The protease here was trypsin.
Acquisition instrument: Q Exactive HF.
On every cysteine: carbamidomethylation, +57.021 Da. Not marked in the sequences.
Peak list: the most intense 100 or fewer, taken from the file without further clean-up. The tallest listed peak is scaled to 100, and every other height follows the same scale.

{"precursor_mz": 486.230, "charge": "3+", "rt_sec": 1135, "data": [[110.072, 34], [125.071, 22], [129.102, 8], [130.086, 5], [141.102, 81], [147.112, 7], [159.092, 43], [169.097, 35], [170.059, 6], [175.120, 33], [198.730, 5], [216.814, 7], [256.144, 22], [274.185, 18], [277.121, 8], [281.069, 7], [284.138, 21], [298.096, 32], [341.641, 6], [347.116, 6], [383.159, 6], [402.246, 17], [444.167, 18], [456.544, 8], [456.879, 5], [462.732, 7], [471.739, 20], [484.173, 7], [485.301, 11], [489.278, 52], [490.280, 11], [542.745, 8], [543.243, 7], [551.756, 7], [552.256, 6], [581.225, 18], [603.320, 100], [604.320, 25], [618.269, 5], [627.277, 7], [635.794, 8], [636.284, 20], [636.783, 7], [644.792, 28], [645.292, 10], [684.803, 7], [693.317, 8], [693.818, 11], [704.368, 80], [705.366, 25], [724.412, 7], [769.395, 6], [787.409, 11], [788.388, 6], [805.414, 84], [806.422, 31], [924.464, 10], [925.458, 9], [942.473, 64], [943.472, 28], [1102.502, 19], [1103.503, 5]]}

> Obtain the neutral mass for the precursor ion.
1455.668 Da; that is (m/z − 1.00728) times 3.

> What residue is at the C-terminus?
Arginine, i.e. R.

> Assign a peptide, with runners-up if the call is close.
{"APWCHTTNSQVR": "confident"}

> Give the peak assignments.
110.07 imm H, 141.10 a2, 159.09 imm W, 169.10 b2, 175.12 y1, 256.14 int. PW-CO, 274.19 y2, 284.14 int. PW, 298.10 int. CH, 347.12 int. WC, 402.25 y3, 444.17 int. PWC, 462.73 y8-H2O^2, 471.74 y8^2, 484.17 int. WCH, 489.28 y4, 490.28 y4 isotope, 542.75 y9-H2O^2, 543.24 y9-H2O^2 isotope, 551.76 y9^2, 552.26 y9^2 isotope, 581.23 int. PWCH, 603.32 y5, 604.32 y5 isotope, 635.79 y10-H2O^2, 636.28 y10-NH3^2, 636.78 y10-NH3^2 isotope, 644.79 y10^2, 645.29 y10^2 isotope, 684.80 y11-NH3^2, 693.32 y11^2, 693.82 y11^2 isotope, 704.37 y6, 705.37 y6 isotope, 787.41 y7-H2O, 788.39 y7-NH3, 805.41 y7, 806.42 y7 isotope, 924.46 y8-H2O, 942.47 y8, 943.47 y8 isotope, 1102.50 y9, 1103.50 y9 isotope

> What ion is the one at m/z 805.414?
Ion y7 is the peak at m/z 805.414: the last 7 residues (TTNSQVR), charge 1+.

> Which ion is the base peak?
m/z 603.320 is y5: the last 5 residues (NSQVR), charge 1+.